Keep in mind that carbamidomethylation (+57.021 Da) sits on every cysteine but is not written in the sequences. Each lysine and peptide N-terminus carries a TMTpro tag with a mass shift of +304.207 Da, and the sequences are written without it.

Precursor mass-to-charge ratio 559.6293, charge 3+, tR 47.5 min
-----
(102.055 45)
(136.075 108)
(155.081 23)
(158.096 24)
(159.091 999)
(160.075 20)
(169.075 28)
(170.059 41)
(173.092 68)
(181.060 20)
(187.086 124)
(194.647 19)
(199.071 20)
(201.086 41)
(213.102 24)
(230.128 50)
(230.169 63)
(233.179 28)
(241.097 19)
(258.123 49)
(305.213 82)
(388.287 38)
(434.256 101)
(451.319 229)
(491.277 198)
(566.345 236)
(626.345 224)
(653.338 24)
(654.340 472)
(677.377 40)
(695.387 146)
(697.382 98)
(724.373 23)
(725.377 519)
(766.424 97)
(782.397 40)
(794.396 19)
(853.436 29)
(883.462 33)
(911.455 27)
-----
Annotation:
451.319 y1
566.345 y2
695.387 y3
766.424 y4
434.256 b1
491.277 b2
654.340 b3
725.377 b4
911.455 b5
677.377 y3-H2O
626.345 a3
697.382 a4
883.462 a5
173.092 int. AE-CO
201.086 int. AE
230.128 int. AW-CO
258.123 int. AW
102.055 E immonium
136.075 Y immonium
159.091 W immonium
305.213 cleaved tag
Putative peptide: EGYAWAEDK (99%)
Chemical formula: C64[13C]14H115N13[15N]4O23
Calculated mass: 1675.8703 Da
Intensity explained: 86%
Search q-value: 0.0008
Measured neutral mass: 1675.866 Da
Residues the ladder does not order: none

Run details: Species sampled: Homo sapiens. PC3 cells treated with gemfibrozil or DMSO, heat-challenged at several temperatures, soluble proteins digested, TMT16 labelled and pooled per temperature, fractionated offline, analysed on a Q Exactive. Recorded for this sample: strain: PC3; fraction: 7. Peptides were generated by digestion with trypsin. Tandem mass spectra were obtained on Q Exactive by means of HCD fragmentation.